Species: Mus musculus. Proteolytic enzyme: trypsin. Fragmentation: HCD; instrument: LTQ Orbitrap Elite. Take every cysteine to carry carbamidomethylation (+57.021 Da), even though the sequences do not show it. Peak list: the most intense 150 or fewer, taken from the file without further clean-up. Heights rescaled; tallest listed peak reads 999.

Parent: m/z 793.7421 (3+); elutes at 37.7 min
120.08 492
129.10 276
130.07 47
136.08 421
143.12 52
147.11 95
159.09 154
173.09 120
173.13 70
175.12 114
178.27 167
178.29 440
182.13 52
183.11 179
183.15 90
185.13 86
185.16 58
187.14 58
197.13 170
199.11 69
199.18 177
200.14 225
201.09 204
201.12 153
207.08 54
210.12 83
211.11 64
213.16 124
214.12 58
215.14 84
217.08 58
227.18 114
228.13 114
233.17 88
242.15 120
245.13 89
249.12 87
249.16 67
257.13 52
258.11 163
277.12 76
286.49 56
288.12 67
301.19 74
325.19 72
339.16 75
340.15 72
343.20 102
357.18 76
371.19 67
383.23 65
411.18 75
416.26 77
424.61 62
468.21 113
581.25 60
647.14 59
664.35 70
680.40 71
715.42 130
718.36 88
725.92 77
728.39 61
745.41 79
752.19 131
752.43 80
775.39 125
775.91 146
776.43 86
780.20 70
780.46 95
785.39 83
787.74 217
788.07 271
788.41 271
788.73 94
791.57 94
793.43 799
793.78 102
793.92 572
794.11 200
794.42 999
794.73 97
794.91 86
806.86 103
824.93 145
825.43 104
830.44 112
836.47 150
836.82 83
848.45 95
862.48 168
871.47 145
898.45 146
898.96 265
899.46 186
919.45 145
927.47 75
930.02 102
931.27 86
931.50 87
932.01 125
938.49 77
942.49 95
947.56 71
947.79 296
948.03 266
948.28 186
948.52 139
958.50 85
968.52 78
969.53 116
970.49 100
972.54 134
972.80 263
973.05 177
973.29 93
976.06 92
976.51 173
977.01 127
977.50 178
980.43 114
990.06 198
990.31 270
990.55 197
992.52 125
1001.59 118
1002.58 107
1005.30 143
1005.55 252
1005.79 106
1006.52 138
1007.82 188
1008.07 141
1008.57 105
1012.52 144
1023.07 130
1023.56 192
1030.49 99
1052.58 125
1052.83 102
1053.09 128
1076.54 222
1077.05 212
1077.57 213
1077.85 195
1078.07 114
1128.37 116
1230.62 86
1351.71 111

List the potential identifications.
QVEAGVFVTMEMVKDALDQLR (near certain)

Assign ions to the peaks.
imm(F)	120.08
y1	175.12
a2	200.14
b2-H2O	210.12
b2-NH3	211.11
b2	228.13
b3-H2O	339.16
b3-NH3	340.15
b3	357.18
b4-NH3	411.18
y3	416.26
b5-NH3	468.21
y6	715.42
b14^2+	775.39
precursor-H2O^3+	787.74
precursor-H2O^3+ isotope	788.07
precursor-H2O^3+ 2nd isotope	788.41
y14^2+	824.93
y14^2+ isotope	825.43
b8	830.44
y15^2+	898.45
y15^2+ isotope	898.96
y15^2+ 2nd isotope	899.46
b9	931.50
y17^2+	976.51
y17^2+ isotope	977.01
y19^2+	1076.54

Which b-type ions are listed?
b2, b3, b8, b9 and b14.

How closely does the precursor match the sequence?
The computed m/z is 793.7397; the error is therefore +3.0 ppm.